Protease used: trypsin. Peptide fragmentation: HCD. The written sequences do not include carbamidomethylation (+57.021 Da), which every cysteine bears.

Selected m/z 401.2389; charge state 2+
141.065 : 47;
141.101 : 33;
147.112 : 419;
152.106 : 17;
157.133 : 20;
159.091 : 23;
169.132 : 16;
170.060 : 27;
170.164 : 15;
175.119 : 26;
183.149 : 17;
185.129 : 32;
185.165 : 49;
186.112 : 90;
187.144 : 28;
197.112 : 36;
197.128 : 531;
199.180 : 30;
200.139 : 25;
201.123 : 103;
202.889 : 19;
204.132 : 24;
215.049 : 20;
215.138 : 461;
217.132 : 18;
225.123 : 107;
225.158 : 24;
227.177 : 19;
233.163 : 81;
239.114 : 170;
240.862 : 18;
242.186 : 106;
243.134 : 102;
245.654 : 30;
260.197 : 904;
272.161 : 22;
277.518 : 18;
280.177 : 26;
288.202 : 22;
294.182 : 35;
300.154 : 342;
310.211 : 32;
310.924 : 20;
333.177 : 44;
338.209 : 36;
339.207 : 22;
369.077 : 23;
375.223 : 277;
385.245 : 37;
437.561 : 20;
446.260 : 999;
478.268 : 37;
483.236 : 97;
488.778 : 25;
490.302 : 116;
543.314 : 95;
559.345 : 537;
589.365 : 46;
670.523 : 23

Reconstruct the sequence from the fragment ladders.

With m/z 401.2389 and charge 2+, the precursor has a neutral mass of 800.463 Da.

y series, read from the C-terminus, beginning at water plus a proton (19.018):
y1 147.112: +128.094 = K
y2 260.197: +113.085 = L/I
y3 375.223: +115.026 = D
y4 446.260: +71.037 = A
y5 559.345: +113.085 = L/I
From the end of the y ladder to the whole peptide (MH+): 242.13 = perhaps E + L/I, or K + N (order unknown)

These singly charged ions give only part of the sequence: [242.13 Da]LADLK. Read L as L or I.

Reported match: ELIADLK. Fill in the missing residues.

The gap of 242.13 is EL, calculated 242.127.
Peptide mass: 800.464 Da (calculated).

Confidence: strong
Fragment ions:
446.260	y4
260.197	y2
559.345	y5
215.138	a2
147.112	y1
300.154	int(IAD)
375.223	y3
225.123	b2-18
242.186	y2-18
243.134	b2
338.209	b3-18
185.129	int(IA)
199.180	int(LI-28)
280.177	y5^2+
157.133	int(IA-28)
227.177	int(LI)